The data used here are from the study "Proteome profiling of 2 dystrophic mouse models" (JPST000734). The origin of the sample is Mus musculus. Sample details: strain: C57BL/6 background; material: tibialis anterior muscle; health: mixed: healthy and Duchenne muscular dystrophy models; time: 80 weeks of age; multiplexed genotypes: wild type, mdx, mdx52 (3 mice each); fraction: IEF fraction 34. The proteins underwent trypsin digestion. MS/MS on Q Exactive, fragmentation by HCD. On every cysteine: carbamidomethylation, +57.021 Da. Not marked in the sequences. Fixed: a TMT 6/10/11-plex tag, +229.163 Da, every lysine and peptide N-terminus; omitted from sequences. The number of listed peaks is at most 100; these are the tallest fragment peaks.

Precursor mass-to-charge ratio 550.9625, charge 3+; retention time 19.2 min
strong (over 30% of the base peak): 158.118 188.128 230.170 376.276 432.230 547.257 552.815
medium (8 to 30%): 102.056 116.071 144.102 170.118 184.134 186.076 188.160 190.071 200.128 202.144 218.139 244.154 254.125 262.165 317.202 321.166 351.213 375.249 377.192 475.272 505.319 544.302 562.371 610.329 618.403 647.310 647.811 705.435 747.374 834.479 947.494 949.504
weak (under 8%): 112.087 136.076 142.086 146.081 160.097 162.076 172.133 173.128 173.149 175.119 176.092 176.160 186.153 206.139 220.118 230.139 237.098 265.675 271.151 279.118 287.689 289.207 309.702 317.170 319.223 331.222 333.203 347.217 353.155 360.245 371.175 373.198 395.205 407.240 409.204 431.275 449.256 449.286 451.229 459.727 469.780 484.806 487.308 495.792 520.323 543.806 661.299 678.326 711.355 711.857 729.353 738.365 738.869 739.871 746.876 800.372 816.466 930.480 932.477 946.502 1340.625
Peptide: SDDNRESLEK (high, 99%)
Precursor error: +1.8 ppm
Explained intensity: 40%
Bond coverage: 9 of 9
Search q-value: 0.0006
Protein match: UMP-CMP kinase (Cmpk1, Q9DBP5)
Location: 141-150
Precursor neutral mass: 1649.866 Da
Residues the ladder does not order: none
Peak labels:
102.056	imm(E)
112.087	imm(R-NH3)
230.170	intact tag
244.154	y2-H2O^2+
289.207	a1
309.702	y3^2+
317.202	b1
376.276	y1
409.204	b5^2+
432.230	b2
487.308	y2-H2O
495.792	y6^2+
505.319	y2
543.806	y7-H2O^2+
544.302	y7-NH3^2+
547.257	b3
552.815	y7^2+
610.329	y8^2+
618.403	y3
661.299	b4
705.435	y4
800.372	b5-NH3
816.466	y5-H2O
834.479	y5